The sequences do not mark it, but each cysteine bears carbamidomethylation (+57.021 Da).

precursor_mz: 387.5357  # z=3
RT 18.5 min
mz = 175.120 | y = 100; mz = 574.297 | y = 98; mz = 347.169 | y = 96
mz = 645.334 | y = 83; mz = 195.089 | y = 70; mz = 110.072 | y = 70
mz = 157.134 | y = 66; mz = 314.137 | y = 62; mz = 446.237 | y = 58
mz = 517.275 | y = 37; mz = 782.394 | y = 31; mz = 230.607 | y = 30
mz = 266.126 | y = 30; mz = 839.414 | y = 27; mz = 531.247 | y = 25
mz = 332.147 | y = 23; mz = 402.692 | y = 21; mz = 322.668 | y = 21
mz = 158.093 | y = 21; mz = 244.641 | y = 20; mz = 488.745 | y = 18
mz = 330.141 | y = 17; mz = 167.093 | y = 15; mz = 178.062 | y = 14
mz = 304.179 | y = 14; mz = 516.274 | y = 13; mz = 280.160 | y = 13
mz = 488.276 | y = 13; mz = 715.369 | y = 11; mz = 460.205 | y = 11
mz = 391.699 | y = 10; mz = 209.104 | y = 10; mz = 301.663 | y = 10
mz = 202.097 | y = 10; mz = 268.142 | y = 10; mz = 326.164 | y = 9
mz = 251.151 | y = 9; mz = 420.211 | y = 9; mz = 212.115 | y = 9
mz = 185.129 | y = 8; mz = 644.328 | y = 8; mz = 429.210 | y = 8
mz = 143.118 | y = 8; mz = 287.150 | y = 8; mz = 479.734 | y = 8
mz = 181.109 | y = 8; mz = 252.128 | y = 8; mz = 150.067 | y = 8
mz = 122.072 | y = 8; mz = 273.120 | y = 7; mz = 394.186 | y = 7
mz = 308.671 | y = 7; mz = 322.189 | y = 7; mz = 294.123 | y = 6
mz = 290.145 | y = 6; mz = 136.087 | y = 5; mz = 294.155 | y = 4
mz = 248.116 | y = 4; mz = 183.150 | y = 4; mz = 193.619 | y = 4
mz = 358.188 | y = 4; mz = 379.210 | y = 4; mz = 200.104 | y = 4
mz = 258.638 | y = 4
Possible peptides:
#1 ALHGHAGAVGDR [99%]
Modifications: none
Calculated monoisotopic mass: 1159.5847 Da
Mass error: +0.5 ppm
Matched intensity: 77%
Bond coverage: 10 of 11
Protein: Kelch-like protein 34 (KLHL34, Q8N239)
Location: 462-473
Measured neutral mass: 1159.585 Da
Order not fixed by the main ion series: A1-L2
Peak annotations:
mz = 175.120 | y = 100 | label = y1; mz = 574.297 | y = 98 | label = y6; mz = 347.169 | y = 96 | label = y3
mz = 645.334 | y = 83 | label = y7; mz = 195.089 | y = 70 | label = int(HG); mz = 110.072 | y = 70 | label = Imm-H
mz = 157.134 | y = 66 | label = a2; mz = 314.137 | y = 62 | label = unassigned; mz = 446.237 | y = 58 | label = y4
mz = 517.275 | y = 37 | label = y5; mz = 782.394 | y = 31 | label = y8; mz = 230.607 | y = 30 | label = unassigned
mz = 266.126 | y = 30 | label = int(GHA); mz = 839.414 | y = 27 | label = y9; mz = 531.247 | y = 25 | label = unassigned
mz = 332.147 | y = 23 | label = int(HGH); mz = 402.692 | y = 21 | label = unassigned; mz = 322.668 | y = 21 | label = b7(2+)
mz = 158.093 | y = 21 | label = y1-NH3; mz = 244.641 | y = 20 | label = unassigned; mz = 488.745 | y = 18 | label = y10(2+)
mz = 330.141 | y = 17 | label = y3-NH3; mz = 167.093 | y = 15 | label = int(HG-CO); mz = 178.062 | y = 14 | label = unassigned
mz = 304.179 | y = 14 | label = b3-H2O; mz = 516.274 | y = 13 | label = b5; mz = 280.160 | y = 13 | label = unassigned
mz = 488.276 | y = 13 | label = a5; mz = 715.369 | y = 11 | label = b8; mz = 460.205 | y = 11 | label = unassigned
mz = 391.699 | y = 10 | label = y8(2+); mz = 209.104 | y = 10 | label = int(HA); mz = 301.663 | y = 10 | label = unassigned
mz = 202.097 | y = 10 | label = unassigned; mz = 268.142 | y = 10 | label = unassigned; mz = 326.164 | y = 9 | label = y10(3+)
mz = 251.151 | y = 9 | label = int(LH); mz = 420.211 | y = 9 | label = y9(2+); mz = 212.115 | y = 9 | label = unassigned
mz = 185.129 | y = 8 | label = b2; mz = 644.328 | y = 8 | label = b7; mz = 429.210 | y = 8 | label = y4-NH3
mz = 143.118 | y = 8 | label = unassigned; mz = 287.150 | y = 8 | label = unassigned; mz = 479.734 | y = 8 | label = y10-H2O(2+)
mz = 181.109 | y = 8 | label = int(HA-CO); mz = 252.128 | y = 8 | label = unassigned; mz = 150.067 | y = 8 | label = unassigned
mz = 122.072 | y = 8 | label = unassigned; mz = 273.120 | y = 7 | label = y2-NH3; mz = 394.186 | y = 7 | label = unassigned
mz = 308.671 | y = 7 | label = unassigned; mz = 322.189 | y = 7 | label = b3; mz = 294.123 | y = 6 | label = unassigned
mz = 290.145 | y = 6 | label = y2; mz = 136.087 | y = 5 | label = unassigned; mz = 294.155 | y = 4 | label = b6(2+)
mz = 248.116 | y = 4 | label = unassigned; mz = 183.150 | y = 4 | label = unassigned; mz = 193.619 | y = 4 | label = unassigned
mz = 358.188 | y = 4 | label = b8(2+); mz = 379.210 | y = 4 | label = b4; mz = 200.104 | y = 4 | label = int(AGA)
mz = 258.638 | y = 4 | label = b5(2+)

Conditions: The origin of the sample is Homo sapiens. The sample was digested using trypsin. Method used for fragmentation: HCD.